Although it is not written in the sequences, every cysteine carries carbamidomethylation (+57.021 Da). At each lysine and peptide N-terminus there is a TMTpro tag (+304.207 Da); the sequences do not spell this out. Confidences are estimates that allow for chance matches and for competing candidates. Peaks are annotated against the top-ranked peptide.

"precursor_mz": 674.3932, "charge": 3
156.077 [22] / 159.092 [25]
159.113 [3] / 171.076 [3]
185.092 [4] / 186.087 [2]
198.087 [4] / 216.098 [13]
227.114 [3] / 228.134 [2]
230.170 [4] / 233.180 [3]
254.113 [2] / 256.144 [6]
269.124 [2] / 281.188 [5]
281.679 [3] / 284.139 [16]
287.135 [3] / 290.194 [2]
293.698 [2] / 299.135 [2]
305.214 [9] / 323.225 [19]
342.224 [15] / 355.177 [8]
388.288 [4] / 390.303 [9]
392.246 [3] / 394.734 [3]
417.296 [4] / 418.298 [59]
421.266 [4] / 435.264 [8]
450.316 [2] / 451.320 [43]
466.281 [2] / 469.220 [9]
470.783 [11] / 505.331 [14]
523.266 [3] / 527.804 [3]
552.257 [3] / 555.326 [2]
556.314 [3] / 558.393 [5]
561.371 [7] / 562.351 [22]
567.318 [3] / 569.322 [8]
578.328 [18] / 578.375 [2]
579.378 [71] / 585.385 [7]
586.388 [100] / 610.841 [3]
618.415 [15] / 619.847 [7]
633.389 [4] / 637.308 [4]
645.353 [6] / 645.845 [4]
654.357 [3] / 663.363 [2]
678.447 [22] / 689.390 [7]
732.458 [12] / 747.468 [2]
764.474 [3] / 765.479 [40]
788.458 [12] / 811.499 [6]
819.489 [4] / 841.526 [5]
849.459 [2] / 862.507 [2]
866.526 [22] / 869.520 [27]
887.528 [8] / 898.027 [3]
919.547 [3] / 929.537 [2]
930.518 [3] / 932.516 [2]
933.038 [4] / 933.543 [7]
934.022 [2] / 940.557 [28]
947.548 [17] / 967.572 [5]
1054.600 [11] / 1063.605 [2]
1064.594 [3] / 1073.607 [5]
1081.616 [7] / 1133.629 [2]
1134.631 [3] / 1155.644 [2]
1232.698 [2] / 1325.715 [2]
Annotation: 451.32: y1; 579.38: y2; 290.19: y2^2; 678.45: y3; 765.48: y4; 866.53: y5; 967.57: y6; 1081.62: y7; 418.30: b1; 586.39: b3; 869.52: b5; 940.56: b6; 1054.60: b7; 1155.64: b8; 561.37: y2-H2O; 562.35: y2-NH3; 281.68: y2-NH3^2; 747.47: y4-H2O; 1063.61: y7-H2O; 1064.59: y7-NH3; 1325.72: b10-H2O; 390.30: a1; 558.39: a3; 841.53: a5; 186.09: internal-AN; 198.09: internal-NT-H2O; 216.10: internal-NT; 228.13: internal-VQ; 256.14: internal-PW-CO; 269.12: internal-ANT-H2O; 284.14: internal-PW; 287.14: internal-ANT; 355.18: internal-APW; 469.22: internal-PWAN; 523.27: internal-PAPWA; 637.31: internal-PAPWAN; 159.09: Imm-W; 305.21: cleaved tag
Peptide matches:
1. IPAPWANTTSVQK 99%
Precursor mass error: -1.2 ppm | Intensity explained: 63% | Cleavages seen: 10 of 12 | Protein: PI-PLC X domain-containing protein 2 (Plcxd2, B2RXA1) | Location: 230-242 | Precursor neutral mass: 2020.158 Da | Residues whose order the peaks leave open: P2-A3, P4-W5

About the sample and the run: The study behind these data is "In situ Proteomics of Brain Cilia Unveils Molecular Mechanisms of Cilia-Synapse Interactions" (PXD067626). The sample was prepared from Mus musculus. Digestion of the proteins employed trypsin. Fragmentation: HCD.